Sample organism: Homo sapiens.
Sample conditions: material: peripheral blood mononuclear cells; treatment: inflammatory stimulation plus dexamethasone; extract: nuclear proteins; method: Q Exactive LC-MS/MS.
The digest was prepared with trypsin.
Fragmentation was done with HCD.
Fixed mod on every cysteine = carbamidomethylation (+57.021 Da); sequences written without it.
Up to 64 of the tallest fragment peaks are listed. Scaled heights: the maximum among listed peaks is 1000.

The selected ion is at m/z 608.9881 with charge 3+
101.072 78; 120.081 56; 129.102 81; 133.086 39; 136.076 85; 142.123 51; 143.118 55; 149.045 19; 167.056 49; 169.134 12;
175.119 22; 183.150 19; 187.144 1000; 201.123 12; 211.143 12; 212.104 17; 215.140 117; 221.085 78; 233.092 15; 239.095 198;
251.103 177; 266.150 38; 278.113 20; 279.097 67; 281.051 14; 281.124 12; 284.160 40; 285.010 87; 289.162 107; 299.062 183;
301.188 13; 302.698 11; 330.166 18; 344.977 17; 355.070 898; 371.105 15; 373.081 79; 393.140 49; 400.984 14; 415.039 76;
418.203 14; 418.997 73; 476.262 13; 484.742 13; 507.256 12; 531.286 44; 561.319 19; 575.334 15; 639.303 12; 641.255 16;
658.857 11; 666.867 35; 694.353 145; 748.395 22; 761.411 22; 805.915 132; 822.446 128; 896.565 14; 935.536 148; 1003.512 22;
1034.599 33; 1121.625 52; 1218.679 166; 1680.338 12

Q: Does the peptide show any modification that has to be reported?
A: Modifications to report: none.

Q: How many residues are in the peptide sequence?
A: Residue count: 15.

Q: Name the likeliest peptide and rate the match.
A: TIDYNPSVIKYLENR (almost certain)

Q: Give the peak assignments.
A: 136.08 -> immonium Y, 175.12 -> y1, 187.14 -> a2, 212.10 -> internal-NP, 215.14 -> b2, 251.10 -> internal-DY-CO, 266.15 -> y4++, 278.11 -> internal-YN, 279.10 -> internal-DY, 284.16 -> internal-PSV, 289.16 -> y2, 330.17 -> b3, 393.14 -> internal-DYN, 418.20 -> y3, 531.29 -> y4, 561.32 -> y9++, 666.87 -> y11++, 694.35 -> y5, 748.40 -> y12++, 805.92 -> y13++, 822.45 -> y6, 935.54 -> y7, 1003.51 -> b9, 1034.60 -> y8, 1121.63 -> y9, 1218.68 -> y10

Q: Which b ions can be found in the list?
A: b2, b3 and b9.

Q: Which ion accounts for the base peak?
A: What appears at m/z 187.144 is a2, namely the first 2 residues (TI), charge 1+, minus CO.

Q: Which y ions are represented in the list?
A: y1, y2, y3, y4, y5, y6, y7, y8, y9, y10, y11, y12 and y13.

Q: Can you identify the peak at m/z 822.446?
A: The ion observed at m/z 822.446 is y6. It represents the last 6 residues (KYLENR), charge 1+.